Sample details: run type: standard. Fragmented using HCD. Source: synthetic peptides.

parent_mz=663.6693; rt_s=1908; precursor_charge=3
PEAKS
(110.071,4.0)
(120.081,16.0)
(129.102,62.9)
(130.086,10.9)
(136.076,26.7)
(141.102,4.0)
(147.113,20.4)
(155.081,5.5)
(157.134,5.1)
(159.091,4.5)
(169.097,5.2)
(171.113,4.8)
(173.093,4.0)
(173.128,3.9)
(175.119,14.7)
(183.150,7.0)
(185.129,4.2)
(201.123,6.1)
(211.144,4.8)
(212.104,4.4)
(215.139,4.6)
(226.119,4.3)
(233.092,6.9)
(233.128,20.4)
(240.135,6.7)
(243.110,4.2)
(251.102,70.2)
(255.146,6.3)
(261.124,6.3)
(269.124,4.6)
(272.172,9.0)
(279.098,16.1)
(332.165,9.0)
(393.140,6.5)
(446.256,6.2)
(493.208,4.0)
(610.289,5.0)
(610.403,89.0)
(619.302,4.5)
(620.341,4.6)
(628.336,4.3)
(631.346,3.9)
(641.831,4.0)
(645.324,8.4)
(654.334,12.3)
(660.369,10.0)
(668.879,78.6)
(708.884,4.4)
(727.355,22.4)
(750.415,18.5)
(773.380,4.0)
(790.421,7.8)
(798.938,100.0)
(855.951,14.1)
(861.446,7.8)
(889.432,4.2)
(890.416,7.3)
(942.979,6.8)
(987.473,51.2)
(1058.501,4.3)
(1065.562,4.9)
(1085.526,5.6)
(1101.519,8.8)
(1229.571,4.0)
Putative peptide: DYNPYPVC[Carbamidomethyl]RVDPIKPR, probability 0.99
Modified residues: carbamidomethylation on C8
Chemical formula: C89H137N25O25S
Monoisotopic mass: 1987.9938 Da
Mass error: -3.9 ppm
Intensity explained: 59%
Bonds covered: 7 of 15
Neutral mass: 1987.986 Da
Residues the ladder does not order: D1-Y2, P6-D11, P12-K14
Labelled peaks:
- 136.076: immonium Y
- 175.119: y1
- 183.150: int. PI-CO
- 211.144: int. PI
- 212.104: int. NP
- 233.128: int. PY-CO
- 251.102: a2
- 255.146: y2-NH3
- 261.124: int. PY
- 272.172: y2
- 279.098: b2
- 393.140: b3
- 610.403: y5
- 660.369: y11-NH3^2+
- 668.879: y11^2+
- 727.355: int. PVC[Carbamidomethyl]RVD
- 750.415: y12^2+
- 773.380: int. PYPVC[Carbamidomethyl]R
- 790.421: y13-NH3^2+
- 798.938: y13^2+
- 855.951: y14^2+